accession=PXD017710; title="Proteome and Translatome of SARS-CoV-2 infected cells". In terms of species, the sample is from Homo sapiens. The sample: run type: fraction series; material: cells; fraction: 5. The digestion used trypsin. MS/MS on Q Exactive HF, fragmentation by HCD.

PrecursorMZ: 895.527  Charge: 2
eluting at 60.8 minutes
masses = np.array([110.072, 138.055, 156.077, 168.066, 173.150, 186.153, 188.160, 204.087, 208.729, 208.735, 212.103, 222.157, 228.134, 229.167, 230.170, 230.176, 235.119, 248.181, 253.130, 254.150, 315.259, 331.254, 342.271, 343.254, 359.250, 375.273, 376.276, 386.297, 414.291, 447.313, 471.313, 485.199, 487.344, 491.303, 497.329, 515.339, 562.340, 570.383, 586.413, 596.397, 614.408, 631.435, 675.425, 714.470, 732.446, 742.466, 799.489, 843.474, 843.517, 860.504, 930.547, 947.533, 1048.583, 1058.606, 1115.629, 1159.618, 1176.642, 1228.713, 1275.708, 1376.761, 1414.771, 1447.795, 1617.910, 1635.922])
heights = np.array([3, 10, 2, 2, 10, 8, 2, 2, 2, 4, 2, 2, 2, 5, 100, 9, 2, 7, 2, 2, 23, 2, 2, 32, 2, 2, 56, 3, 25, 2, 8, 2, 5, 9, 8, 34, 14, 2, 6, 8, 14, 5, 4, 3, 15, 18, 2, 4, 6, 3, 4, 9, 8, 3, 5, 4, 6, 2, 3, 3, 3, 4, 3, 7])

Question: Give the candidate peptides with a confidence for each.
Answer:
- [TMT6plex]-IATVQTSQGLADK[TMT6plex] - 0.99

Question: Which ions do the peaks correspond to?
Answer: y1 = 376.276 | y2 = 491.303 | y3 = 562.340 | y4 = 675.425 | y5 = 732.446 | y6 = 860.504 | y7 = 947.533 | y8 = 1048.583 | y9 = 1176.642 | y10 = 1275.708 | y11 = 1376.761 | y12 = 1447.795 | b1 = 343.254 | b2 = 414.291 | b3 = 515.339 | b4 = 614.408 | b5 = 742.466 | b6 = 843.517 | b7 = 930.547 | b8 = 1058.606 | b9 = 1115.629 | b10 = 1228.713 | b12 = 1414.771 | y1-NH3 = 359.250 | y6-NH3 = 843.474 | y9-NH3 = 1159.618 | b3-H2O = 497.329 | b4-H2O = 596.397 | a1 = 315.259 | a2 = 386.297 | a3 = 487.344 | a4 = 586.413 | a5 = 714.470 | VQ internal = 228.134 | tag ion = 230.170

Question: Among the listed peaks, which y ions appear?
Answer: y1, y2, y3, y4, y5, y6, y7, y8, y9, y10, y11 and y12.

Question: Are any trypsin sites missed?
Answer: None present.